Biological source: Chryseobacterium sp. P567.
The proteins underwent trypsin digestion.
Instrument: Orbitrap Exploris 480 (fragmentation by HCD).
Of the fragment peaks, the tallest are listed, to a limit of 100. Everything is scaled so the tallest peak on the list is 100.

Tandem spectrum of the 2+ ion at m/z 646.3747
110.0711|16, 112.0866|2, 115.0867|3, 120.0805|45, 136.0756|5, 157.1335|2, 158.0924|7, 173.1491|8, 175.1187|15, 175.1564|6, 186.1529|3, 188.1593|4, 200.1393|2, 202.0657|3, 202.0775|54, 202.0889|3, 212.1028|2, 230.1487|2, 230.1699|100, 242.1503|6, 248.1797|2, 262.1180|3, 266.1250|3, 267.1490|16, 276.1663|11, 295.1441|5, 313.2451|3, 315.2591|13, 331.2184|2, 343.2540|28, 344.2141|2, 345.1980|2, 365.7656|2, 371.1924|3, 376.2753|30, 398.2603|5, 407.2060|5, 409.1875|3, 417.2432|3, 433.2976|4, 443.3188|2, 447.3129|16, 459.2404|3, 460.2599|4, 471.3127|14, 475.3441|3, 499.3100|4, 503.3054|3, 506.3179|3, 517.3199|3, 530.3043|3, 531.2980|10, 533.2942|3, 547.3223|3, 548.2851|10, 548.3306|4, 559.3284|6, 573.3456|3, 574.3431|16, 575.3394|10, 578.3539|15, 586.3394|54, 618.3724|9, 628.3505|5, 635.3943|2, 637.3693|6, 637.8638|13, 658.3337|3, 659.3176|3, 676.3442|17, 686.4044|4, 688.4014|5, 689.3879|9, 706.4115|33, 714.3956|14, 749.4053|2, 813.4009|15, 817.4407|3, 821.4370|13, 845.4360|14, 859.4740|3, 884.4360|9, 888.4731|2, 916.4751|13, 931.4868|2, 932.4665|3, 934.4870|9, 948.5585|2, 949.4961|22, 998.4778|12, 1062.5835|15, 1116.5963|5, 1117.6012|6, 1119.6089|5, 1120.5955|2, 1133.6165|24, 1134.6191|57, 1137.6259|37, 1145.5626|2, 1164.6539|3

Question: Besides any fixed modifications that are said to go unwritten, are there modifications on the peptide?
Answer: Yes. The peptide carries the following: a TMT 6/10/11-plex tag on the N-terminus and a TMT 6/10/11-plex tag on K7.

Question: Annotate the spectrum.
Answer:
- y1, 376.2753
- y2, 447.3129
- y3, 578.3539
- y4, 706.4115
- y5, 821.4370
- y6, 949.4961
- b1, 343.2540
- b2, 471.3127
- b3, 586.3394
- b4, 714.3956
- b5, 845.4360
- b6, 916.4751
- y4-H2O, 688.4014
- y4-NH3, 689.3879
- y4-NH3++, 345.1980
- y6-H2O, 931.4868
- y6-NH3, 932.4665
- a1, 315.2591
- a2, 443.3188
- a4, 686.4044
- a5, 817.4407
- p-H2O++, 637.3693
- p-NH3++, 637.8638
- whole tag, 230.1699

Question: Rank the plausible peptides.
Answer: [TMT6plex]-LQDQMAK[TMT6plex] [99%]

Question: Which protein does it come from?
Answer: Dipeptidyl carboxypeptidase (AOB46_18285, A0A0N0IUK8, Chryseobacterium indologenes), residues 318 to 324; the same sequence is also encoded elsewhere (other genes: 5).

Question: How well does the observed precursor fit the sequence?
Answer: Theoretical m/z = 646.3759, thus error = -1.8 ppm.

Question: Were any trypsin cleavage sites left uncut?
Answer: It has none.

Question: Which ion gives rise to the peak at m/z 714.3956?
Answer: The identity of the m/z 714.3956 peak is b4: the first 4 residues (LQDQ), charge 1+.